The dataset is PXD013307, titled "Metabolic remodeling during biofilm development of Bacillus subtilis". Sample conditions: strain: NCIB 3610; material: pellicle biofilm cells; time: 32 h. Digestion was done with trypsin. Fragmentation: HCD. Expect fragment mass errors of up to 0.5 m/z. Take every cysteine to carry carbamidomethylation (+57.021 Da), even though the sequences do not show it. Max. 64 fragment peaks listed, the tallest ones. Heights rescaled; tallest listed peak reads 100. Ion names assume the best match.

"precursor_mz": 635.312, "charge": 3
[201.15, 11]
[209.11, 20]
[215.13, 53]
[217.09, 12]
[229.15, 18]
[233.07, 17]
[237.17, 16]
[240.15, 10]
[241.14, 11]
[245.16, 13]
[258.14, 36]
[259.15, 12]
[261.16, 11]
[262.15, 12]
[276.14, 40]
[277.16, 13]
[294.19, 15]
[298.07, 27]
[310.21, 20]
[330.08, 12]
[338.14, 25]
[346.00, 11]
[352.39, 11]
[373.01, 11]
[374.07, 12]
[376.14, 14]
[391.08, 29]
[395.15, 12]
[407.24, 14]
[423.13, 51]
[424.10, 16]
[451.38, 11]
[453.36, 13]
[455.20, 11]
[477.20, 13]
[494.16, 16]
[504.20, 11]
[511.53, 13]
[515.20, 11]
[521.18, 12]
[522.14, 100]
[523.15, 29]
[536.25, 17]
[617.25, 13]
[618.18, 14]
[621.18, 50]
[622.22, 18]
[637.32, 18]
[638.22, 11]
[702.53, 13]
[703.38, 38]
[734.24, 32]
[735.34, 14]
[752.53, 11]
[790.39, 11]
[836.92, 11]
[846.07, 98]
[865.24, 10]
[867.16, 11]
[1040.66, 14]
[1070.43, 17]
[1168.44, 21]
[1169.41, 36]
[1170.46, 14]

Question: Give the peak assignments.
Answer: y2 = 276.14 | y3 = 391.08 | y4 = 522.14 | y5 = 621.18 | y6 = 734.24 | y7 = 865.24 | y10 = 1168.44 | y13++ = 752.53 | b2 = 215.13 | b3 = 330.08 | b6 = 637.32 | y3-NH3 = 374.07 | y8++ or b9++ = 477.20 | y4 M+1 = 523.15 | y5 M+1 = 622.22 | y6 M+1 = 735.34

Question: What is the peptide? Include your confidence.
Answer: TLDAVHVDTSMLVMDEK, 99%

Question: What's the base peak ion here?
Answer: At m/z 522.14: y4, corresponding to the last 4 residues (MDEK), charge 1+.

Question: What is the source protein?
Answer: Uncharacterized sugar kinase YdjE (ydjE, O34768), residues 71 to 87.

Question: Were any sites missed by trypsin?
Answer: No missed sites.